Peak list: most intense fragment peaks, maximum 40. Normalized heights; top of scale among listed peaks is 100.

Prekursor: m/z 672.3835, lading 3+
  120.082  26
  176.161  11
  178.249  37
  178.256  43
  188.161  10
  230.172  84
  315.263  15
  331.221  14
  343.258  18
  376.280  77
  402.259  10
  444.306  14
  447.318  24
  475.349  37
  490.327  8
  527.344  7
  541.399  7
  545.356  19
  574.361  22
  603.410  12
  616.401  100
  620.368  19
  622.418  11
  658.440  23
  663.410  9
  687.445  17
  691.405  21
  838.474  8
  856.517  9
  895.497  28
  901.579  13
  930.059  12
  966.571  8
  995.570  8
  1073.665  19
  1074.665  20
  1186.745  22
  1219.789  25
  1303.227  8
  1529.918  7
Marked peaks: 376.280 y1 +K(tmt), 475.349 y2 +V, 622.418 y3 +F, 343.258 b1 +(tmt)-I, 620.368 b3 +SW(kyn), 691.405 b4 +A, 838.474 b5 +F, 895.497 b6 +G, 315.263 a1, 663.410 a4, 120.082 immonium F, 230.172 intact tag
Likeliest peptide: (tmt)-ISW(kyn)AFGVNGNNFVK(tmt)
Probability: 0.90
Modifications: a TMT 6/10/11-plex tag on the N-terminus, oxidation to kynurenine on W3 and a TMT 6/10/11-plex tag on K14; Precursor mass error: +12.1 ppm; Bonds covered: 8 of 13; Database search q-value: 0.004; Species: Desulfitobacterium hafniense; Order not fixed by the main ion series: S2-W3, V7-N11

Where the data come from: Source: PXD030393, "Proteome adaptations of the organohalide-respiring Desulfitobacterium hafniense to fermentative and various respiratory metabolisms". The sample originates from Desulfitobacterium hafniense DCB-2. Digest: trypsin. MS2 spectra: HCD, acquired on Orbitrap Fusion Lumos.